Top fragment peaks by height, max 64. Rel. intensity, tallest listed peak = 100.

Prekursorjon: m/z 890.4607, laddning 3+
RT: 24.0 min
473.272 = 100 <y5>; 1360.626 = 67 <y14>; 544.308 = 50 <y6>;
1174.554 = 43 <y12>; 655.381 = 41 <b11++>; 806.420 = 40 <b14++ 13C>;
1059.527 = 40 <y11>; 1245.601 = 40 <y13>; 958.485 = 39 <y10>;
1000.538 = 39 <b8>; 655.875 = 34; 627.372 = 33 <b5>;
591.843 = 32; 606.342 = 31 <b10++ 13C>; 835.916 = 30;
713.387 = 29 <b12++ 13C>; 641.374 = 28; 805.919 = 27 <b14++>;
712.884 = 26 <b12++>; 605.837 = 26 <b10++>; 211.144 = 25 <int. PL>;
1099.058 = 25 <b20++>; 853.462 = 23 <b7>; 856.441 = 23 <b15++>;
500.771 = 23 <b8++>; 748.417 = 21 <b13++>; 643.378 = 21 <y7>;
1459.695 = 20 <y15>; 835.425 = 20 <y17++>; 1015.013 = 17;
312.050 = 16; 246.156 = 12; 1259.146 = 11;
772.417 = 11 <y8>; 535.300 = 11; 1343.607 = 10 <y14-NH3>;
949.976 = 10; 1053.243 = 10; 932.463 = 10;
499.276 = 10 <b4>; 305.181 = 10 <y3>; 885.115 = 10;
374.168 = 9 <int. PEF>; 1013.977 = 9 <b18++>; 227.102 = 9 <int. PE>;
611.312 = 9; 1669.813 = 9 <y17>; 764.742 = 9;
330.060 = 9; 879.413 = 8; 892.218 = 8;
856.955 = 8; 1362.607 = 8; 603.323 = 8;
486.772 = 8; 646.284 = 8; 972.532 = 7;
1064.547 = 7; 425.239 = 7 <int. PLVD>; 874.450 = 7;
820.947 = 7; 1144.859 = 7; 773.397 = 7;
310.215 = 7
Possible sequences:
1. WRGVKPEFPLVDADTGEEVAPAGTK | 99%
Modifications: none; Elemental formula: C120H185N31O38; Precursor mass error: +4.0 ppm; Intensity explained: 72%; Bonds covered: 15 of 24; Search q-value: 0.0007; Protein's organism: Caulobacter vibrioides; Observed mass: 2668.360 Da

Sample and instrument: Origin (species): Caulobacter vibrioides NA1000. The sample: strain: NA1000; material: cells; genotype: wild type; time: exponential phase; medium: PYE; extract: SCX fraction, IMAC phosphopeptide enrichment. Proteins were subjected to digestion with trypsin. Measured on Q Exactive (HCD).